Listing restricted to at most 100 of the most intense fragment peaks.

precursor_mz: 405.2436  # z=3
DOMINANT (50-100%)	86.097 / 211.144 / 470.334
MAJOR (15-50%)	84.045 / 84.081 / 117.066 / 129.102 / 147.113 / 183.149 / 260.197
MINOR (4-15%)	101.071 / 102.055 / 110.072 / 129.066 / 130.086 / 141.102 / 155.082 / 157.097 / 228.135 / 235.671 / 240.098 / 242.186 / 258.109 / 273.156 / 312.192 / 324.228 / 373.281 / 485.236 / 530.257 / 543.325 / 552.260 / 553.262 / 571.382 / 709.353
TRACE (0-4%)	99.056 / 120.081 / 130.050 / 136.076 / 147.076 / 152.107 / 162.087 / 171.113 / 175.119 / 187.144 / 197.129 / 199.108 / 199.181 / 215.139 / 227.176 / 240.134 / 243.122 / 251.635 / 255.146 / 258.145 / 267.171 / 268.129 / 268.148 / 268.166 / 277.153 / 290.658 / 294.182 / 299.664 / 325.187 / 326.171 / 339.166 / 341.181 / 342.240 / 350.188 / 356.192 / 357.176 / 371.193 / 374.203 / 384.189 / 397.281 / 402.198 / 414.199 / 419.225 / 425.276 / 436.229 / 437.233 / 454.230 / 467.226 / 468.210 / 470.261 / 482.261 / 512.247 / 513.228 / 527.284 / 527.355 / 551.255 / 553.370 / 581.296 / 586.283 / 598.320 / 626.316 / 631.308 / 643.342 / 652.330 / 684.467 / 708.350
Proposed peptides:
1) (+57.02)-SKEQLTPLIK (0.70)
Measured neutral mass: 1212.709 Da
Marked peaks:
84.045,imm(E-H2O)
84.081,imm(K-NH3)
86.097,imm(L/I)
101.071,imm(Q)
102.055,imm(E)
117.066,a1
129.102,y1-H2O
130.086,y1-NH3
147.113,y1
171.113,internal TP-CO
183.149,internal PL-CO
187.144,y3^2
197.129,internal LT-H2O
199.108,internal TP
199.181,internal LI-CO
211.144,internal PL
215.139,internal LT
227.176,internal LI
235.671,y4^2
240.098,internal EQ-H2O
240.134,internal KE-H2O
242.186,y2-H2O
255.146,b2-H2O
258.109,internal EQ
258.145,internal KE
260.197,y2
273.156,b2
294.182,internal LTP-H2O
312.192,internal LTP
324.228,internal PLI
371.193,internal EQL
373.281,y3
374.203,a3
384.189,b3-H2O
402.198,b3
425.276,internal LTPL
470.334,y4
512.247,b4-H2O
513.228,b4-NH3
530.257,b4
553.370,y5-H2O
571.382,y5
626.316,b5-NH3
643.342,b5
684.467,y6

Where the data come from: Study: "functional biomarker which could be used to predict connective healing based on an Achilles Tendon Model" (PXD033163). The sample under study is from Homo sapiens. The sample: material: Achilles tendon biopsy; clinical group: acute Achilles tendon rupture; method: C18 nanoLC, Q Exactive HF, data-dependent HCD. Enzymatic digestion was performed using trypsin. Tandem mass spectra were obtained by HCD.